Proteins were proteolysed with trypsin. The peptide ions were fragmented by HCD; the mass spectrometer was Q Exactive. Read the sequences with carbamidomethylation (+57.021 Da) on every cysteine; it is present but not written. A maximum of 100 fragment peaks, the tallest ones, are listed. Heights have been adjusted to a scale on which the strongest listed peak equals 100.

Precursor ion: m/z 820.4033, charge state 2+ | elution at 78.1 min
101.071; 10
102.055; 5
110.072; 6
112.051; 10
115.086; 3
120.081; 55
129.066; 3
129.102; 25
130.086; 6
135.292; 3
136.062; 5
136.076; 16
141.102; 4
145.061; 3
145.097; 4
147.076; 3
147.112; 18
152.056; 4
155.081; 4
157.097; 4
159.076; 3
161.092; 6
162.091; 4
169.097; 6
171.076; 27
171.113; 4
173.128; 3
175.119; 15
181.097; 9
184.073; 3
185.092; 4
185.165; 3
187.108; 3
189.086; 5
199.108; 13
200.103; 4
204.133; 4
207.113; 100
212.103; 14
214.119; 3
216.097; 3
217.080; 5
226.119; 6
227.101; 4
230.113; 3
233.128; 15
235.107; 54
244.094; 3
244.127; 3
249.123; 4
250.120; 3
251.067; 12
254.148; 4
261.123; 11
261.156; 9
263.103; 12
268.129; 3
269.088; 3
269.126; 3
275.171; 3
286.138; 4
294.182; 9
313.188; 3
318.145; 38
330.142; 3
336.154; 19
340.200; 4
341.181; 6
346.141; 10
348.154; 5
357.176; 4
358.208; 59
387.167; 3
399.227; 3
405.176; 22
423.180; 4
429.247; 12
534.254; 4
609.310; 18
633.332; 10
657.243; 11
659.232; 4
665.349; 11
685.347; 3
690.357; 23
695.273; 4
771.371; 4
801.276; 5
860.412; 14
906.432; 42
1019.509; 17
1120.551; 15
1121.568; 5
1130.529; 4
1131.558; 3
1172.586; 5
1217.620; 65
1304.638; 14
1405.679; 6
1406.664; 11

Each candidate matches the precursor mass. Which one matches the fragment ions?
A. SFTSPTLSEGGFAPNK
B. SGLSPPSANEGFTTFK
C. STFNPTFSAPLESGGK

A, which is SFTSPTLSEGGFAPNK.

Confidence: 99%
Fragment matches: 147.112 y1 | 261.156 y2 | 358.208 y3 | 429.247 y4 | 633.332 y6 | 690.357 y7 | 906.432 y9 | 1019.509 y10 | 1120.551 y11 | 1217.620 y12 | 609.310 y12++ | 1304.638 y13 | 1405.679 y14 | 235.107 b2 | 336.154 b3 | 423.180 b4 | 129.102 y1-H2O | 130.086 y1-NH3 | 244.127 y2-NH3 | 340.200 y3-H2O | 341.181 y3-NH3 | 318.145 b3-H2O | 405.176 b4-H2O | 207.113 a2 | 141.102 int AP-CO | 157.097 int SP-CO | 161.092 int TS-CO | 169.097 int AP | 171.076 int TS-H2O | 171.113 int PT-CO | 181.097 int PT-H2O | 185.092 int SP | 189.086 int TS | 199.108 int PT | 212.103 int PN | 217.080 int SE | 244.094 int EGG | 249.123 int FT | 268.129 int TSP-H2O | 286.138 int TSP | 102.055 E immonium | 120.081 F immonium